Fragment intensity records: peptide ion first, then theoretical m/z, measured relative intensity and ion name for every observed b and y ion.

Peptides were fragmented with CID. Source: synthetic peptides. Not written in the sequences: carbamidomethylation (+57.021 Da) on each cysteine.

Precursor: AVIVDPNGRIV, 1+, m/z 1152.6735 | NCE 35
383.2653  1 "b4+"
387.2714  1 "y3+"
444.2929  1 "y4+"
498.2922  1 "b5+"
558.3358  1 "y5+"
595.3450  1 "b6+"
655.3886  100 "y6+"
709.3879  1 "b7+"
766.4094  1 "b8+"
770.4155  1 "y7+"
922.5105  5 "b9+"
982.5680  1 "y9+"
1035.5946  4 "b10+"
1081.6365  1 "y10+"

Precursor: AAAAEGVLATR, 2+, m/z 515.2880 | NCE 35
175.1190  7 "y1+"
214.1186  15 "b3+"
276.1666  47 "y2+"
280.1818  1 "y5++"
285.1557  19 "b4+"
347.2037  76 "y3+"
373.2138  2 "y7++"
408.7323  2 "y8++"
414.1983  55 "b5+"
444.2509  45 "y9++"
460.2878  81 "y4+"
471.2198  15 "b6+"
479.7694  5 "y10++"
559.3562  22 "y5+"
570.2882  54 "b7+"
616.3777  100 "y6+"
683.3723  62 "b8+"
745.4203  62 "y7+"
754.4094  42 "b9+"
816.4574  27 "y8+"
855.4570  12 "b10+"
887.4945  23 "y9+"
958.5316  1 "y10+"

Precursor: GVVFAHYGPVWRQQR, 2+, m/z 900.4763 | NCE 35
256.1656  3 "b3+"
303.1775  4 "y2+"
387.7003  1 "b7++"
403.2340  5 "b4+"
416.2110  1 "b8++"
431.2361  12 "y3+"
464.7374  4 "b9++"
474.2711  18 "b5+"
485.2725  3 "y7++"
514.2716  2 "b10++"
587.3372  5 "y4+"
595.3149  28 "y9++"
607.3113  3 "b11++"
611.3300  48 "b6+"
663.8444  32 "y10++"
685.3618  4 "b12++"
699.3629  21 "y11++"
749.3911  8 "b13++"
772.8971  39 "y12++"
773.4165  27 "y5+"
774.3933  100 "b7+"
813.4204  42 "b14++"
822.4313  60 "y13++"
831.4148  31 "b8+"
872.4849  18 "y6+"
928.4676  4 "b9+"
969.5377  8 "y7+"
1026.5592  47 "y8+"
1027.5360  26 "b10+"
1189.6226  19 "y9+"
1213.6152  11 "b11+"
1326.6814  11 "y10+"
1369.7164  15 "b12+"
1397.7185  4 "y11+"
1497.7750  8 "b13+"
1544.7870  3 "y12+"
1625.8335  35 "b14+"
1643.8553  23 "y13+"

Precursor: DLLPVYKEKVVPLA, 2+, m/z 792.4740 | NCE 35
229.1183  2 "b2+"
300.1918  33 "y3+"
342.2024  3 "b3+"
378.2367  1 "y7++"
399.2602  5 "y4+"
415.2445  1 "b7++"
439.2551  1 "b4+"
442.2842  1 "y8++"
479.7658  1 "b8++"
498.3286  1 "y5+"
523.8159  1 "y9++"
538.3235  1 "b5+"
543.8134  1 "b9++"
573.3501  1 "y10++"
593.3475  1 "b10++"
621.8765  100 "y11++"
626.4236  3 "y6+"
642.8817  2 "b11++"
678.4185  14 "y12++"
691.4081  1 "b12++"
701.3868  3 "b6+"
734.9605  11 "y13++"
747.9501  9 "b13++"
755.4662  5 "y7+"
829.4818  1 "b7+"
883.5612  7 "y8+"
958.5244  4 "b8+"
1046.6245  10 "y9+"
1086.6194  4 "b9+"
1145.6929  2 "y10+"
1185.6877  9 "b10+"
1242.7456  24 "y11+"
1284.7562  90 "b11+"
1355.8297  1 "y12+"
1381.8090  1 "b12+"